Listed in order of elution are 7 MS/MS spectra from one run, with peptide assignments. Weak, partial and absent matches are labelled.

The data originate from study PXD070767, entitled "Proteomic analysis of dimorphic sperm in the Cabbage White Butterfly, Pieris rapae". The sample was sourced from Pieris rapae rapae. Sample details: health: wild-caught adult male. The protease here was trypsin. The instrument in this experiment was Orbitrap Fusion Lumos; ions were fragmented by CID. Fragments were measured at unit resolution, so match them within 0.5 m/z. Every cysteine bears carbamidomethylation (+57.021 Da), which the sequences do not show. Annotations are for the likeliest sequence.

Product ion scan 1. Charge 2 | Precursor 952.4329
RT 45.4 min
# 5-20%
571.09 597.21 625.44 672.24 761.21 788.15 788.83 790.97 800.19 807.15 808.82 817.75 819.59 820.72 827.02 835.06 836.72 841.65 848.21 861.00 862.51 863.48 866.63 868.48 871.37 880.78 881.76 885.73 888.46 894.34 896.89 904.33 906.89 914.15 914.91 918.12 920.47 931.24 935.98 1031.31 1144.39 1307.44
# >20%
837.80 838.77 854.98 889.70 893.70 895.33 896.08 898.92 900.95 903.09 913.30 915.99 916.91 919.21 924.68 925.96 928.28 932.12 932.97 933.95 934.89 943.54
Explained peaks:
597.21 → b6+
672.24 → y6+
866.63 → y15++
871.37 → y8+
916.91 → y16++
943.54 → prec-H2O++
1031.31 → y9+
1144.39 → y10+
Assignment: ATDGHDYICAQTPTPTR - 90%
Chemical formula: C79H122N24O29S | Measured neutral mass: 1902.851 Da

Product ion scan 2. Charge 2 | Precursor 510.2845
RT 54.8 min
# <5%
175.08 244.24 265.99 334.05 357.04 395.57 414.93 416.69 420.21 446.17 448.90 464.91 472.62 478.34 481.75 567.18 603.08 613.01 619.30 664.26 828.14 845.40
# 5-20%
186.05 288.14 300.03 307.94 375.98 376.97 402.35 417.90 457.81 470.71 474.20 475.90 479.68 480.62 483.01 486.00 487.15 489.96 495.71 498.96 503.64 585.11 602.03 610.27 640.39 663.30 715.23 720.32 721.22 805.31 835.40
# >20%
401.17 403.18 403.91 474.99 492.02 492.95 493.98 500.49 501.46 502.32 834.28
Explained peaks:
175.08 → y1+
186.05 → b2+
288.14 → y2+
300.03 → b3+
357.04 → b4+
401.17 → y3+
402.35 → y3+ 13C
417.90 → y7++
474.99 → y8++
501.46 → prec-H2O++
619.30 → b6+
663.30 → y5+
664.26 → y5+ 13C
715.23 → b7-NH3+
720.32 → y6+
834.28 → y7+
835.40 → y7+ 13C
845.40 → b8+
Assignment: ANNGYVLLR - 99%
Chemical formula: C45H74N14O13 | Measured neutral mass: 1018.554 Da

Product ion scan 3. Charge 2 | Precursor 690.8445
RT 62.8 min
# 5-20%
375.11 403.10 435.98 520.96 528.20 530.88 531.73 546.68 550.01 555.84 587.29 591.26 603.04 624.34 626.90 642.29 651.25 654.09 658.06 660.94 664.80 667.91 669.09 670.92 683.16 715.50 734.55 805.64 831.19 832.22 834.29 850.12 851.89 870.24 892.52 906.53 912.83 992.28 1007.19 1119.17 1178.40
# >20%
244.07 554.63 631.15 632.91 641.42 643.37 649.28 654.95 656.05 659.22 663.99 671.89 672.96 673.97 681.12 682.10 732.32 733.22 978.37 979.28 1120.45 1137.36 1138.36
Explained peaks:
244.07 → y2+
375.11 → a4+
403.10 → b4+
550.01 → b5+
631.15 → y5+
649.28 → b6+
682.10 → prec-H2O++
732.32 → y6+
733.22 → y6+ 13C
831.19 → y7+
978.37 → y8+
1120.45 → b10-NH3+
1137.36 → b10+
1138.36 → b10+ 13C
Assignment: TSDVFVTCNLPK - 90%
Chemical formula: C60H97N15O20S | Measured neutral mass: 1379.674 Da

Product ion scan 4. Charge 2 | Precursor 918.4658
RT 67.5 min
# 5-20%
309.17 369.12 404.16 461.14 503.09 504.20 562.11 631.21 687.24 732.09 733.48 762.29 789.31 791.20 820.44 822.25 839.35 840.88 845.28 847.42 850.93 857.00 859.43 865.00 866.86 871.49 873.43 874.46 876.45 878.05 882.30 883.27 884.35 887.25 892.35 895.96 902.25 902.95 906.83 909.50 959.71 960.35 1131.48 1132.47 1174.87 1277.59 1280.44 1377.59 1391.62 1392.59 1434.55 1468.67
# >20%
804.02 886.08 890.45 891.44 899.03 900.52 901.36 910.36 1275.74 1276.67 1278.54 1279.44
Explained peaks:
503.09 → y4+
631.21 → y5+
687.24 → b6-H2O+
762.29 → b7+
804.02 → y14++
845.28 → y7+
909.50 → prec-H2O++
960.35 → y8+
1131.48 → y10+
1278.54 → y11+
1391.62 → y12+
1392.59 → y12+ 13C
1434.55 → b13+
Assignment: TQSQIFGNDLTQTNLR - 50%; alternatively TQSQLFGNDLTQTNLR - 50%
Measured neutral mass: 1834.917 Da

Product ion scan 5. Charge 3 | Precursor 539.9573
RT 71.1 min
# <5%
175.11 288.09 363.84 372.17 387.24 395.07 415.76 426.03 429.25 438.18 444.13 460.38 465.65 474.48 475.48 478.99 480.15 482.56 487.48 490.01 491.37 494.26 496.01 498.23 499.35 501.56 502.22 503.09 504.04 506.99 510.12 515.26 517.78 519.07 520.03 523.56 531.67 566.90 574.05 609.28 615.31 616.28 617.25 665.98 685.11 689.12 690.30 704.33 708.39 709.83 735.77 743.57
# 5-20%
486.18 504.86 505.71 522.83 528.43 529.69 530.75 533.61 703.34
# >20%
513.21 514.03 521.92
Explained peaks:
288.09 → y2+
387.24 → y3+
689.12 → b6+
Assignment: FIQNADSVQEVVLR - 99%
Chemical formula: C71H116N20O23 | Measured neutral mass: 1616.850 Da

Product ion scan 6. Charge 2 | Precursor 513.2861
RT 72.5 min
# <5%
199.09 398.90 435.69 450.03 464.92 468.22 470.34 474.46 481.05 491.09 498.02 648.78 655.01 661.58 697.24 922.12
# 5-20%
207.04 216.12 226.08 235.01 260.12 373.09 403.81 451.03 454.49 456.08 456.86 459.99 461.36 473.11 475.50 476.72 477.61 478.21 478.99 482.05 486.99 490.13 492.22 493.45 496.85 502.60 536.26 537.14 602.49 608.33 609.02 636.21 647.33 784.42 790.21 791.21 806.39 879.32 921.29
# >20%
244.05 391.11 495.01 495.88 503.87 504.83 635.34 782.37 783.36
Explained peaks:
216.12 → a2+
226.08 → b2-H2O+
244.05 → b2+
260.12 → y2+
373.09 → b3-H2O+
391.11 → b3+
473.11 → b4-NH3+
490.13 → b4+
491.09 → b4+ 13C
503.87 → prec-H2O++
536.26 → y4+
537.14 → y4+ 13C
635.34 → y5+
782.37 → y6+
783.36 → y6+ 13C
879.32 → b7+
Assignment: NEFVYILK - 99%
Chemical formula: C50H76N10O13 | Measured neutral mass: 1024.558 Da

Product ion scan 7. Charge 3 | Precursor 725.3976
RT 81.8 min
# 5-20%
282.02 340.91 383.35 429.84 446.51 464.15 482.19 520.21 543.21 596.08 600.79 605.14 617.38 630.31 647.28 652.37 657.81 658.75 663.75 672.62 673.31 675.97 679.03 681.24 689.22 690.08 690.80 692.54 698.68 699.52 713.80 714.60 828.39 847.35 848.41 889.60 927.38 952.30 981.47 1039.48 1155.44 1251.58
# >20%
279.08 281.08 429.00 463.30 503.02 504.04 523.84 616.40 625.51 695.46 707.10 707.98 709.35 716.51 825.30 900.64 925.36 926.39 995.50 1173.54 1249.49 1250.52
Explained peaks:
463.30 → y9++ or b5-H2O+
543.21 → y5+
596.08 → b6+
616.40 → b13-H2O++
625.51 → b13++
825.30 → b9+
828.39 → y8+
847.35 → y17++
925.36 → y9+
926.39 → y9+ 13C
1249.49 → b13+
1250.52 → b13+ 13C
Assignment: GQPVVDTGAPITIPVGEPTLGR - 90%
Chemical formula: C96H160N26O31 | Measured neutral mass: 2173.171 Da